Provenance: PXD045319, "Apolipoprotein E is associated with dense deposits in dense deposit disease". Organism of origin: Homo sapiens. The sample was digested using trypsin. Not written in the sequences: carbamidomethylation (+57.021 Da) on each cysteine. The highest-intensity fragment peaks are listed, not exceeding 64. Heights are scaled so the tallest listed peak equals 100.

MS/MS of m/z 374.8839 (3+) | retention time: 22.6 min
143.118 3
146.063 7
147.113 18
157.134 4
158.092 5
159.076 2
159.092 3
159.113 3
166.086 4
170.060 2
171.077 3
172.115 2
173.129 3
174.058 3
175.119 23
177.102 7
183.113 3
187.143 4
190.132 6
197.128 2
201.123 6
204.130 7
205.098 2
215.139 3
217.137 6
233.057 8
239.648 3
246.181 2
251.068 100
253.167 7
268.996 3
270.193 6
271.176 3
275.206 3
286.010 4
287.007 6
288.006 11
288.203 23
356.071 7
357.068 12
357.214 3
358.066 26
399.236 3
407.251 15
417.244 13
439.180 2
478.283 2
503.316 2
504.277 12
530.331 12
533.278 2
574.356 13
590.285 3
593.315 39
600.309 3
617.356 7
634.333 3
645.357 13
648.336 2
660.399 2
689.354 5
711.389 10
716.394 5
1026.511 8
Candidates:
#1 LRHADLEIR - 0.99
Modified residues: none
Share of listed intensity explained: 34%
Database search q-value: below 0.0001
Protein match: Major vault protein (MVP, Q14764)
Residues: 83-91
Neutral mass: 1121.630 Da
Residues whose order the peaks leave open: L1-R2
Labelled peaks:
143.118 3 n/a
146.063 7 n/a
147.113 18 n/a
157.134 4 n/a
158.092 5 y1-NH3
159.076 2 n/a
159.092 3 n/a
159.113 3 n/a
166.086 4 n/a
170.060 2 n/a
171.077 3 n/a
172.115 2 n/a
173.129 3 n/a
174.058 3 n/a
175.119 23 y1
177.102 7 n/a
183.113 3 n/a
187.143 4 n/a
190.132 6 n/a
197.128 2 n/a
201.123 6 n/a
204.130 7 b3 2+
205.098 2 n/a
215.139 3 n/a
217.137 6 n/a
233.057 8 n/a
239.648 3 b4 2+
246.181 2 n/a
251.068 100 n/a
253.167 7 b2-NH3
268.996 3 n/a
270.193 6 b2
271.176 3 y2-NH3
275.206 3 n/a
286.010 4 n/a
287.007 6 n/a
288.006 11 n/a
288.203 23 y2
356.071 7 n/a
357.068 12 n/a
357.214 3 n/a
358.066 26 n/a
399.236 3 y3-H2O
407.251 15 b3
417.244 13 y3
439.180 2 n/a
478.283 2 b4
503.316 2 n/a
504.277 12 n/a
530.331 12 y4
533.278 2 n/a
574.356 13 n/a
590.285 3 n/a
593.315 39 b5
600.309 3 n/a
617.356 7 n/a
634.333 3 n/a
645.357 13 y5
648.336 2 n/a
660.399 2 n/a
689.354 5 n/a
711.389 10 n/a
716.394 5 y6
1026.511 8 n/a